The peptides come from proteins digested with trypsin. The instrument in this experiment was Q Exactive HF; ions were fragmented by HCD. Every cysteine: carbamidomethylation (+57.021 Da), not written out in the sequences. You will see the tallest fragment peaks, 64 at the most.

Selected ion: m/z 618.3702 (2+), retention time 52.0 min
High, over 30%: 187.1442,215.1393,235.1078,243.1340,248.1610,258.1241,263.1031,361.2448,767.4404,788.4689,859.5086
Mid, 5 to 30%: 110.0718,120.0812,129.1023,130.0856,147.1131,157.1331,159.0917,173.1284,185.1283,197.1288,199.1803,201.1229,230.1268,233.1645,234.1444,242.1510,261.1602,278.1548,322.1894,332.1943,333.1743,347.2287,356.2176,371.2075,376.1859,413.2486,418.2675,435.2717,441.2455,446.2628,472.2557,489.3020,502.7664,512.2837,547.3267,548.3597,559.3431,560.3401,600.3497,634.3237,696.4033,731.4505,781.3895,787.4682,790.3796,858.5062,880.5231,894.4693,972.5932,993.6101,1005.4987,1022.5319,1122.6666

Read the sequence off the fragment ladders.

With a charge of 2+, the precursor at m/z 618.3702 amounts to 1234.726 Da as a neutral molecule.

In the y series, reading runs from the C-terminus and begins at water plus a proton (19.018):
y1 147.1131: +128.0953 = K
y? 333.1743: +186.0612 = possibly W, or A + D, or E + G (order not shown)
y? 446.2628: +113.0885 = L/I
y? 559.3431: +113.0803 = L/I
y? 696.4033: +137.0602 = H
y? 767.4404: +71.0371 = A
y? 880.5231: +113.0827 = L/I
y? 993.6101: +113.0870 = L/I
End of the y ladder to MH+: 242.12 = possibly E + L/I, or K + N (order not shown)

b series, N-terminal residue first, counted from a proton (1.007):
b2 243.1340: +242.1267 = possibly E + L/I, or K + N (order not shown)
b3 356.2176: +113.0836 = L/I

These steps get as far as (242.1267 Da)LLAHLL(186.0612 Da)K, leaving the gaps open. Leu and Ile weigh the same, so both are written L.

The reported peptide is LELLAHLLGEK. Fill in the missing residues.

LE accounts for the 242.1267 gap (calc. 242.127).
GE accounts for the 186.0612 gap (calc. 186.064).
Whole peptide: calculated 1234.729 Da, measured 1234.726.

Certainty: high, 99%
Ions assigned: H immonium = 110.0718; y1-H2O = 129.1023; y1-NH3 = 130.0856; y1 = 147.1131; a2 = 215.1393; b2 = 243.1340; internal-LAH = 322.1894; y3 = 333.1743; b3 = 356.2176; internal-LLAH = 435.2717; y4 = 446.2628; y5 = 559.3431; y6 = 696.4033; y7 = 767.4404; y8 = 880.5231; y9 = 993.6101
Probably co-isolated: DFLAGGIAAAISK, charge 2, m/z 617.34; its peaks: y2 = 234.1444; b2 = 263.1031; y3 = 347.2287; b3 = 376.1859; y4 = 418.2675; y5 = 489.3020; y6 = 560.3401; y9 = 787.4682; y10 = 858.5062